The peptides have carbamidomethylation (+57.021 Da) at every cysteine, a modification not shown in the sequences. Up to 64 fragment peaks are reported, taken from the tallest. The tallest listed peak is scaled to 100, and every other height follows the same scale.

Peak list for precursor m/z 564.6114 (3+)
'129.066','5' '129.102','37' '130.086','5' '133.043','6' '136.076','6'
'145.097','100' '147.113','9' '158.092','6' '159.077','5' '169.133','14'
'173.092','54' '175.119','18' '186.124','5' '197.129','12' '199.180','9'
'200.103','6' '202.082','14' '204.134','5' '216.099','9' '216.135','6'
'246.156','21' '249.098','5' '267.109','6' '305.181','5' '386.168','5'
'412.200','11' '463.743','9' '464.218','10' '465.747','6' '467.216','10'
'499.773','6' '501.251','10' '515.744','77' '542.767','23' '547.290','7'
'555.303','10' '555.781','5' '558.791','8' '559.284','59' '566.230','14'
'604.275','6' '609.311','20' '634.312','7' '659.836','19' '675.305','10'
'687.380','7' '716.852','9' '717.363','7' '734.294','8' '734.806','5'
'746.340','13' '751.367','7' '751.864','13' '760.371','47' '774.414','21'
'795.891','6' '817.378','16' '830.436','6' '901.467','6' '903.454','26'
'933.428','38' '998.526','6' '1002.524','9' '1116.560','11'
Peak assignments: 145.097: a2, 158.092: y1-17, 159.077: AS internal, 173.092: b2, 175.119: y1, 202.082: SN internal, 216.099: NT internal, 216.135: SK internal, 246.156: y2, 558.791: y10^2+, 559.284: y5, 609.311: y11^2+, 659.836: y12^2+, 687.380: y6, 716.852: y13^2+, 751.367: y14-18^2+, 751.864: y14-17^2+, 760.371: y14^2+, 774.414: y7, 795.891: y15^2+, 903.454: y8, 1002.524: y9, 1116.560: y10
Peptide matches:
  TASNTTNVESKPSEAR: 0.99
PTMs: none
Elemental formula: C67H114N22O29
Calculated mass: 1690.8122 Da
Precursor error: +0.1 ppm
Backbone bonds with an ion: 13 of 15
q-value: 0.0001
Taxon: Giardia intestinalis
Residues whose order the peaks leave open: P12-E14

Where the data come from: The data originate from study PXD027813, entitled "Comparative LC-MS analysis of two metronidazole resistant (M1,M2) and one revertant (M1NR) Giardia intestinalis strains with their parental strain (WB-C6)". Origin (species): Giardia lamblia ATCC 50803. Proteomic comparison of two UV-mutagenesis-derived, in vitro selected metronidazole-resistant Giardia intestinalis lines (M1, M2) and a spontaneous sensitive revertant (M1NR) with their parental line WB-C6, to find changes underlying metronidazole resistance. Four replicates per line were grown without metronidazole; M1 was also grown with 20 µM metronidazole. Trophozoites grown to 80% confluence in TYI-S-33, PBS-washed pellets lysed in octyl glucopyranoside/6 M urea, reduced, alkylated, on-filter trypsin digest; label-free 150 min C18 reversed-phase gradient on Q Exactive Plus Orbitrap. Sample conditions: material: trophozoite cells; medium: TYI-S-33; strain: WB-C6; genotype: parental, metronidazole sensitive. The protease used was trypsin. MS instrument: Q Exactive Plus | fragmentation: HCD.